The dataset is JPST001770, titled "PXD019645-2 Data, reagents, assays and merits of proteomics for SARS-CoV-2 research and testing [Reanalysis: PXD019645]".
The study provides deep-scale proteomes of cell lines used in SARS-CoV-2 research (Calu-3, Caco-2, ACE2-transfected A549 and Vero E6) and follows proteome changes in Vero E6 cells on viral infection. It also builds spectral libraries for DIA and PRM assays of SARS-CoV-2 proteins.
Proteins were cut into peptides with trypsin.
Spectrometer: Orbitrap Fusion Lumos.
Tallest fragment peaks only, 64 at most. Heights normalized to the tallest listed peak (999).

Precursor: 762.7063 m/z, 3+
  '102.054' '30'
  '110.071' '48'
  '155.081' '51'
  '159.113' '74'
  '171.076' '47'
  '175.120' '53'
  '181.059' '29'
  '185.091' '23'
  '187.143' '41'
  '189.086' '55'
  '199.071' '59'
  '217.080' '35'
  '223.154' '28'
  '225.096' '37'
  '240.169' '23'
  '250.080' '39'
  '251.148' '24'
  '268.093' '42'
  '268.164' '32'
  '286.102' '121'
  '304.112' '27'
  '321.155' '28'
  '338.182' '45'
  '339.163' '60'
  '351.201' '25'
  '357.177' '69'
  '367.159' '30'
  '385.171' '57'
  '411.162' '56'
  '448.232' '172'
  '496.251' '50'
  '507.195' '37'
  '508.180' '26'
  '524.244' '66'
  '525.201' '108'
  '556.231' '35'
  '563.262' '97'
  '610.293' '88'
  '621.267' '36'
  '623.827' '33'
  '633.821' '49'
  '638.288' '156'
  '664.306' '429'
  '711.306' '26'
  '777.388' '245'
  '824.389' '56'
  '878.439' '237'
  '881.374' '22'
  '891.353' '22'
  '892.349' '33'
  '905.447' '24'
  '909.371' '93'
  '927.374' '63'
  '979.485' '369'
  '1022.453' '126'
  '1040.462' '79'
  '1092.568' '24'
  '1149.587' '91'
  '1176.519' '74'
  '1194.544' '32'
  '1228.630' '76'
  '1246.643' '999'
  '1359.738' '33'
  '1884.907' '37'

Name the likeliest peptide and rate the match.
ESSVNGESHIPGITTLTDC[Carbamidomethyl]LR, near certain

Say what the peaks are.
m/z 102.054: a1
m/z 110.071: imm H
m/z 155.081: int PG
m/z 175.120: y1
m/z 189.086: a2
m/z 199.071: b2-18
m/z 217.080: b2
m/z 223.154: int HI-28
m/z 225.096: int SH
m/z 251.148: int HI
m/z 268.164: int IPG
m/z 286.102: b3-18
m/z 304.112: b3
m/z 338.182: int SHI
m/z 385.171: b4-18
m/z 411.162: int GESH
m/z 448.232: y3
m/z 556.231: b6-18
m/z 563.262: y4
m/z 623.827: y11^2+
m/z 664.306: y5
m/z 777.388: y6
m/z 878.439: y7
m/z 909.371: b9-18
m/z 927.374: b9
m/z 979.485: y8
m/z 1022.453: b10-18
m/z 1040.462: b10
m/z 1092.568: y9
m/z 1149.587: y10
m/z 1176.519: b12-18
m/z 1194.544: b12
m/z 1228.630: y11-18
m/z 1246.643: y11
m/z 1359.738: y12

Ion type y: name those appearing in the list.
y1, y3, y4, y5, y6, y7, y8, y9, y10, y11 and y12.